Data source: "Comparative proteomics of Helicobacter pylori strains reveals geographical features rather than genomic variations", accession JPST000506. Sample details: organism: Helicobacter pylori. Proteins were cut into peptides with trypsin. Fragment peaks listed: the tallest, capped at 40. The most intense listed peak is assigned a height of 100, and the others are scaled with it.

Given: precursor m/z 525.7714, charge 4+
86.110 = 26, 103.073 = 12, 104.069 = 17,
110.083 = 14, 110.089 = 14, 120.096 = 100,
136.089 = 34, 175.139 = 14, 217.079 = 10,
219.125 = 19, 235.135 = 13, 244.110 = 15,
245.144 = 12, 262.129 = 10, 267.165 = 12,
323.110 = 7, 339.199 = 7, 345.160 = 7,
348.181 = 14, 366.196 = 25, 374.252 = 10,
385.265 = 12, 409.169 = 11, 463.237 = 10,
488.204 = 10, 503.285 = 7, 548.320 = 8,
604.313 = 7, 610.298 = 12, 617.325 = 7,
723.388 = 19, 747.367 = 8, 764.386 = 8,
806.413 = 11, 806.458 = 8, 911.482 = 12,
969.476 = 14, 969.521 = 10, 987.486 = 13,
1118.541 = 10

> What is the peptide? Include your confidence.
DLHPFLTYMAFFNENLK, confident

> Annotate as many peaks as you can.
y3 at 374.252, y4 at 503.285, y5 at 617.325, y6 at 764.386, y7 at 911.482, b4 at 463.237, b5 at 610.298, b6 at 723.388, b8 at 987.486, b9 at 1118.541, y6-NH3 at 747.367, b3-H2O at 348.181, b7-H2O at 806.413, b8-H2O at 969.476

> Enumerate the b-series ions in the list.
b4, b5, b6, b8 and b9.